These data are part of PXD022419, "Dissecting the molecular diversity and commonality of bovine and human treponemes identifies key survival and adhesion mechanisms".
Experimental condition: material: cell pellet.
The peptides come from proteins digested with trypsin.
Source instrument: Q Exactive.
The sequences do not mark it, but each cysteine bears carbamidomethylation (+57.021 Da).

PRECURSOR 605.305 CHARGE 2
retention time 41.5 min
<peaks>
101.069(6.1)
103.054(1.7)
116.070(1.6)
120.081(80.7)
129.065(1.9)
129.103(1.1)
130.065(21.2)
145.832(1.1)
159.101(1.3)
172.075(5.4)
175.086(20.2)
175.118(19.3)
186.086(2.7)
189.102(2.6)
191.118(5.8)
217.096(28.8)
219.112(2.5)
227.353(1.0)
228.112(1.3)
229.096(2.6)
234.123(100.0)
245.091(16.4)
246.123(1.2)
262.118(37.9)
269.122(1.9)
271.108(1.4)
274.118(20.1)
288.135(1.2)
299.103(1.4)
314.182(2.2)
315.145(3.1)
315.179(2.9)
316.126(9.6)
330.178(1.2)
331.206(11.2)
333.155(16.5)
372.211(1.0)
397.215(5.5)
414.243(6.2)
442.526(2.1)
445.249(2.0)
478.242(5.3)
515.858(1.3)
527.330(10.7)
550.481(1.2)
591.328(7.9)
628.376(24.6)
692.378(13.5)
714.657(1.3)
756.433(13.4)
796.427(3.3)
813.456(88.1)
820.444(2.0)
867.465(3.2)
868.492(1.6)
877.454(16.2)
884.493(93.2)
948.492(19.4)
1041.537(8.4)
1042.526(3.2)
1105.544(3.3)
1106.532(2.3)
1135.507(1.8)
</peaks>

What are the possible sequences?
NFAGQTLM[+15.9949]GVR
Confidence: 99%
Lower-ranked matches: -

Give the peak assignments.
{"101.069": "imm(Q)", "120.081": "imm(F)", "129.065": "AG internal", "175.118": "y1", "186.086": "GQ internal", "191.118": "FA-CO internal", "219.112": "FA internal", "234.123": "a2", "245.091": "b2-NH3", "262.118": "b2", "314.182": "y3-NH3", "315.145": "b3-H2O", "316.126": "b3-NH3", "331.206": "y3", "333.155": "b3", "414.243": "y4-CH4SO", "478.242": "y4", "527.330": "y5-CH4SO", "591.328": "y5", "628.376": "y6-CH4SO", "692.378": "y6", "756.433": "y7-CH4SO", "813.456": "y8-CH4SO", "877.454": "y8", "884.493": "y9-CH4SO", "948.492": "y9"}

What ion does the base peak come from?
The peak at m/z 234.123 comes from a2, that is, the first 2 residues (NF), charge 1+, minus CO.

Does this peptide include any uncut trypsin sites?
Missed sites: 0.